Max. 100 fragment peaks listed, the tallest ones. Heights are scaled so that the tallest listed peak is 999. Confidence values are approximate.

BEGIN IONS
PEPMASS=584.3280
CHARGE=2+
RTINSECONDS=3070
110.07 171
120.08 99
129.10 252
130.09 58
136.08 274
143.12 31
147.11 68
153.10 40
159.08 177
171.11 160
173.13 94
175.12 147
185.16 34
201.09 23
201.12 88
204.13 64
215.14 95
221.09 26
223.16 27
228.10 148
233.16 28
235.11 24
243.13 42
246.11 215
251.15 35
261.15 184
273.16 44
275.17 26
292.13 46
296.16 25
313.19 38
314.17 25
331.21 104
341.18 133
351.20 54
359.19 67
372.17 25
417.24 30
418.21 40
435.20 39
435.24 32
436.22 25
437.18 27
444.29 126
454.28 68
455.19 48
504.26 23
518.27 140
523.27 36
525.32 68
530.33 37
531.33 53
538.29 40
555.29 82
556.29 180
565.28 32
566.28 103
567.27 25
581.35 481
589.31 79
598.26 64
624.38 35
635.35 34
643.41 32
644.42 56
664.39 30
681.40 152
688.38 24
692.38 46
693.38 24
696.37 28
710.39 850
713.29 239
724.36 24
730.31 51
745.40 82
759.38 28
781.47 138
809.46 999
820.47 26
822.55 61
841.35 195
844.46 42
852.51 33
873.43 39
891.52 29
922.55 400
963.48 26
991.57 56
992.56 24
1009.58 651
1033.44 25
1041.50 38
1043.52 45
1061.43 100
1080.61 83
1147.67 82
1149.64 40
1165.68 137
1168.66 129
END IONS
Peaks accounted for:
| m/z | ion |
|---|---|
| 175.12 | y1 |
| 331.21 | y3 |
| 444.29 | y4 |
| 581.35 | y5 |
| 710.39 | y6 |
| 809.46 | y7 |
| 922.55 | y8 |
| 1009.58 | y9 |
| 1080.61 | y10 |
| 159.08 | b2 |
| 246.11 | b3 |
| 359.19 | b4 |
| 724.36 | b7 |
| 692.38 | y6-H2O |
| 991.57 | y9-H2O |
| 992.56 | y9-NH3 |
| 228.10 | b3-H2O |
| 341.18 | b4-H2O |
| 696.37 | a7 |
| 143.12 | int. LG-CO |
| 171.11 | int. LG |
| 173.13 | int. SL-CO |
| 201.12 | int. SL |
| 223.16 | int. HL-CO |
| 251.15 | int. HL |
| 110.07 | immonium H |
Putative peptide: SASLVEHLGVR, high
Modified residues: none
Chemical formula: C50H86N16O16
Monoisotopic mass: 1166.6408 Da
Backbone bonds with an ion: 9 of 10
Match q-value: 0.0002
Precursor neutral mass: 1166.641 Da
Order not shown by the fragments: G9-V10

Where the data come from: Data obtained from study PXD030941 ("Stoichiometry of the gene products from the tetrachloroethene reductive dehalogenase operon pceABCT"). Proteolysis: trypsin. Run on Orbitrap Exploris 480.